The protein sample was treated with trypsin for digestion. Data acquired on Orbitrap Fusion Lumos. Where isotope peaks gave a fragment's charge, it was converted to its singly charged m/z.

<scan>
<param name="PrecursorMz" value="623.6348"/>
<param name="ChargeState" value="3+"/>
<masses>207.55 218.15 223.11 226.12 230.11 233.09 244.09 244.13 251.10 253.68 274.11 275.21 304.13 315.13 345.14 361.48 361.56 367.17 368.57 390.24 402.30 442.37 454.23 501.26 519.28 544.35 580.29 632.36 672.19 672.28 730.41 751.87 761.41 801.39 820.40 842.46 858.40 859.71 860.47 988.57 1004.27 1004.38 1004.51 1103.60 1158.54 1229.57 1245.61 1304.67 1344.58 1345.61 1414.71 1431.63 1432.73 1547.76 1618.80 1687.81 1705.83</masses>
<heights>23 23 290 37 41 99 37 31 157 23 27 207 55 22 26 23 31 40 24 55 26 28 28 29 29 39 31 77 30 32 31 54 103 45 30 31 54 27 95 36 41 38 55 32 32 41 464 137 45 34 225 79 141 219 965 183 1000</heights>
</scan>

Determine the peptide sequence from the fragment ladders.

The precursor at m/z 623.6348, charge 3+, has a neutral mass of 1867.883 Da.

y ions in order from the C-terminus, measured from water plus a proton (19.018):
y2 275.21: +256.19 = possibly K + K
y3 390.24: +115.03 = D
y4 519.28: +129.04 = E
y5 632.36: +113.08 = L/I
y6 761.41: +129.05 = E
y7 860.47: +99.06 = V
y8 988.57: +128.10 = K
y9 1103.60: +115.03 = D
y11 1304.67: +201.07 = a gap, perhaps N + S
y12 1432.73: +128.06 = Q
y13 1547.76: +115.03 = D
y14 1618.80: +71.04 = A
y15 1705.83: +87.03 = S
Remaining mass between the last y ion and MH+: 163.06 = Y

Together the steps give YSADQ[201.07 Da]DKVELED[256.19 Da], with each open stretch written as its mass. Read L as L or I.

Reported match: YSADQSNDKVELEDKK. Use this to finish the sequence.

201.07 Da is SN, whose residues add up to 201.075.
256.19 Da is KK, whose residues add up to 256.190.
Whole peptide: calculated 1867.880 Da, measured 1867.883.

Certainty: very high
Annotation: 275.21: y2; 390.24: y3; 519.28: y4; 632.36: y5; 761.41: y6; 860.47: y7; 988.57: y8; 1103.60: y9; 1304.67: y11; 1432.73: y12; 1547.76: y13; 1618.80: y14; 1705.83: y15; 251.10: b2; 501.26: y4-H2O; 842.46: y7-H2O; 1414.71: y12-H2O; 801.39: y14-NH3^2; 1687.81: y15-H2O; 233.09: b2-H2O; 304.13: b3-H2O; 223.11: a2; 244.09: int DQ; 244.13: int DK; 274.11: int SAD; 315.13: int ADQ